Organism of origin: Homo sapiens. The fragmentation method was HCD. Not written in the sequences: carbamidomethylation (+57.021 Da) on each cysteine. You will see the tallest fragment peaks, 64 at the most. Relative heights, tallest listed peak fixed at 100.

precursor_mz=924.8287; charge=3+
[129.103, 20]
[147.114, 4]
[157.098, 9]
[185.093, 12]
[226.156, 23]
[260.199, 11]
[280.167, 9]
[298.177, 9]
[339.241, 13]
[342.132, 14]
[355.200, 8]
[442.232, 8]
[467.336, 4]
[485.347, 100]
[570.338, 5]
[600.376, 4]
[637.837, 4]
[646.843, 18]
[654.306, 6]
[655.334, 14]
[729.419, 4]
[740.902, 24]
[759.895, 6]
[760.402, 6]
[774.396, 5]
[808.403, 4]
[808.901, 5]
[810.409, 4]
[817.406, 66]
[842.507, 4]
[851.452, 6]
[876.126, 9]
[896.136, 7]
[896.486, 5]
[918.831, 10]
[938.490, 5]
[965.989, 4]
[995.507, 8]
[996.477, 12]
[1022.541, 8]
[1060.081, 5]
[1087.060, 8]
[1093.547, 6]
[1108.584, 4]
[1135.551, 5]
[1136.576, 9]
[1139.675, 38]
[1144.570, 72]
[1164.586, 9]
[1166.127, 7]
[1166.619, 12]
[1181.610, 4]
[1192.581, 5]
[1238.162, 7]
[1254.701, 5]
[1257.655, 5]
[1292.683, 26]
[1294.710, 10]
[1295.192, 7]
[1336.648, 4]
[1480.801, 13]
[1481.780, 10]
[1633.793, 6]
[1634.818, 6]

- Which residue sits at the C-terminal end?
  K = lysine.

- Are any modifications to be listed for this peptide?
  Nope.

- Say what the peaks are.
  147.114  y1
260.199  y2
485.347  y4
600.376  y5
729.419  y6
842.507  y7
1139.675  y10
570.338  y10^2
1254.701  y11
1480.801  y13
740.902  y13^2
1060.081  y18^2
1166.127  y20^2
1238.162  y22^2
1294.710  y23^2
185.093  b2
298.177  b3
355.200  b4
442.232  b5
654.306  b7
810.409  b8
1093.547  b10
1164.586  b11
1292.683  b12
646.843  b12^2
759.895  b14^2
1633.793  b15
817.406  b15^2
965.989  b18^2
1022.541  b19^2
1087.060  b20^2
1144.570  b21^2
129.103  y1-H2O
467.336  y4-H2O
1108.584  y19-H2O^2
280.167  b3-H2O
637.837  b12-H2O^2
808.403  b15-H2O^2
808.901  b15-NH3^2
1135.551  b21-H2O^2
157.098  a2
918.831  precursor-H2O^3
226.156  int. KP
339.241  int. PKI
342.132  int. PED
655.334  int. PSLLED
760.402  b14^2 isotope
1166.619  y20^2 isotope

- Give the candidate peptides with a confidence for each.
  SPLGSPDRPWAKPEDPSLLEDPKIK, very high, 99%

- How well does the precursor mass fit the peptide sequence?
  Against the calculated m/z of 924.8237, the error is +5.4 ppm.

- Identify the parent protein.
  Aldo-keto reductase family 1 member B10 (AKR1B10, O60218), residues 211 to 235; number of other genes with the same peptide: 1.